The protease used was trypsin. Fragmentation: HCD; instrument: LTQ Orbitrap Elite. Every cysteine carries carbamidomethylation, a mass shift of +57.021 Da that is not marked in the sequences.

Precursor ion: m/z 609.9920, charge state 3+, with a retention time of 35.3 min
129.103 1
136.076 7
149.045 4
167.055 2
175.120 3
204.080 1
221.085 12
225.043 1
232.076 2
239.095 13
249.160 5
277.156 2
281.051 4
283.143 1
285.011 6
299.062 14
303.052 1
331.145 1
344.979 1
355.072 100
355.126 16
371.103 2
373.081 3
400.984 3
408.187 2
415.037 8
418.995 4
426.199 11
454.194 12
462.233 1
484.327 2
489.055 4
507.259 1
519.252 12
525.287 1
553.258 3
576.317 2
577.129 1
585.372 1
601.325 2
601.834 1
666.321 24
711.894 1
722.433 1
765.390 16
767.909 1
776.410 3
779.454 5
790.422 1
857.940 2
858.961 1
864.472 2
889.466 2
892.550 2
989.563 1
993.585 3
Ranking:
  IYEDNSLTIGHTPLVR, probability 90%
Chemical formula: C81H130N22O26
Calculated monoisotopic mass: 1826.9527 Da
Precursor mass error: +0.8 ppm
Backbone bonds with an ion: 10 of 15
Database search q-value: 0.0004
Neutral mass: 1826.954 Da
Annotated peaks:
mz,ion
175.120,y1
484.327,y4
585.372,y5
722.433,y6
779.454,y7
892.550,y8
993.585,y9
711.894,y13 2+
776.410,y14 2+
857.940,y15 2+
277.156,b2
767.909,y14-NH3 2+
249.160,a2
136.076,imm(Y)